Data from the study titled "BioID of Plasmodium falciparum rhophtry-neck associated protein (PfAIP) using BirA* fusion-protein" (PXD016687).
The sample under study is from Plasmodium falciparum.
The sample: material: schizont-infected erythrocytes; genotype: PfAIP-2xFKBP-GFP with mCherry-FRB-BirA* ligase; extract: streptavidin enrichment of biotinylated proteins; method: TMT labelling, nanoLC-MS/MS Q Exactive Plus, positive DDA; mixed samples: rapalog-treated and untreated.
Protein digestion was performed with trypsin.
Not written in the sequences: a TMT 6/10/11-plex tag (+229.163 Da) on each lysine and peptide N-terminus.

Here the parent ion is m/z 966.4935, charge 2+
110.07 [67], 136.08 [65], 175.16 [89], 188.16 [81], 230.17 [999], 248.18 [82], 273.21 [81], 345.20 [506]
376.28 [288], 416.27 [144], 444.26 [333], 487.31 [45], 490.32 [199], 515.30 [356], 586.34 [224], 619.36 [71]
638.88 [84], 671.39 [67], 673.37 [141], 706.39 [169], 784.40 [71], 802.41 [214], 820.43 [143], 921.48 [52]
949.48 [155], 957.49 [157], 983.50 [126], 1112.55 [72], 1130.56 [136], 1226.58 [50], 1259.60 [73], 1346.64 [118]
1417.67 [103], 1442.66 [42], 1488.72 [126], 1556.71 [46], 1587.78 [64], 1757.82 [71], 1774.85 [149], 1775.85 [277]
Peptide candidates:
1. DVAASEFYNSENK (0.99)
Elemental formula: C79[13C]8H132N18[15N]2O29
Error: +2.4 ppm
Intensity explained: 83%
Species: Plasmodium falciparum
Residues the ladder does not order: none
Peak assignments:
- whole tag, 230.17
- b1, 345.20
- b3, 515.30
- b2, 444.26
- y1, 376.28
- b4, 586.34
- b6, 802.41
- y2, 490.32
- y4, 706.39
- precursor-H2O++, 957.49
- b7, 949.48
- a2, 416.27
- y5, 820.43
- b5, 673.37
- y7, 1130.56
- y6, 983.50
- y11, 1488.72
- y9, 1346.64
- y10, 1417.67
- y8, 1259.60
- b8, 1112.55
- y3, 619.36
- b6-H2O, 784.40
- immonium Y, 136.08
- y12, 1587.78
- a7, 921.48
- b9, 1226.58
- b12, 1556.71
- a3, 487.31
- b11, 1442.66